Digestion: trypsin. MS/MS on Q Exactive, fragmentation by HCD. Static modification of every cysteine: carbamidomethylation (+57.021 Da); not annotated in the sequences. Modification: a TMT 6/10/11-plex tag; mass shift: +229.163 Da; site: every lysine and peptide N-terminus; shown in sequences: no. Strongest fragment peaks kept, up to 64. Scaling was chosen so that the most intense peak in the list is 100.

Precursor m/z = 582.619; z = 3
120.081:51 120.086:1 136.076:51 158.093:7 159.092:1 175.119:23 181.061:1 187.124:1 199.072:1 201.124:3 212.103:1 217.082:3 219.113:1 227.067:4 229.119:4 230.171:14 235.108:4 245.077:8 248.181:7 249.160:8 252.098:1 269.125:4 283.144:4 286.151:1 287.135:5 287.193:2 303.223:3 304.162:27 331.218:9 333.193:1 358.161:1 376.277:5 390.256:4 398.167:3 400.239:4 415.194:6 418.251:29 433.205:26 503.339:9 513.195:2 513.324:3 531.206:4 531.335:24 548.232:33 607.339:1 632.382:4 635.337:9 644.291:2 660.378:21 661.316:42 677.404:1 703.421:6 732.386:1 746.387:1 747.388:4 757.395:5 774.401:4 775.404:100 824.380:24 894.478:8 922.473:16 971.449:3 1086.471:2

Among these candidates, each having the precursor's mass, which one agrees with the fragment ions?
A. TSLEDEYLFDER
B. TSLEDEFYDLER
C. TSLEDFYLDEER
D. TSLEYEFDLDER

C, namely TSLEDFYLDEER. In terms of matched b and y ions, the counts are 9 for A, 9 for B, 14 for C and 7 for D.

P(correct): 0.99
Explained peaks: {"y1": 175.119, "y2": 304.162, "y3": 433.205, "y4": 548.232, "y5": 661.316, "y6": 824.380, "y7": 971.449, "y8": 1086.471, "b1": 331.218, "b2": 418.251, "b3": 531.335, "b4": 660.378, "b5": 775.404, "b6": 922.473, "y1-17": 158.093, "y2-18": 286.151, "y2-17": 287.135, "y3-18": 415.194, "y4-17": 531.206, "y5-17": 644.291, "b2-18": 400.239, "b3-18": 513.324, "b5-18": 757.395, "a1": 303.223, "a2": 390.256, "a3": 503.339, "a4": 632.382, "a6": 894.478, "internal SL": 201.124, "internal ED-28": 217.082, "internal ED-18": 227.067, "internal LD": 229.119, "internal ED": 245.077, "internal LED": 358.161, "imm. F": 120.081, "imm. Y": 136.076, "whole tag": 230.171}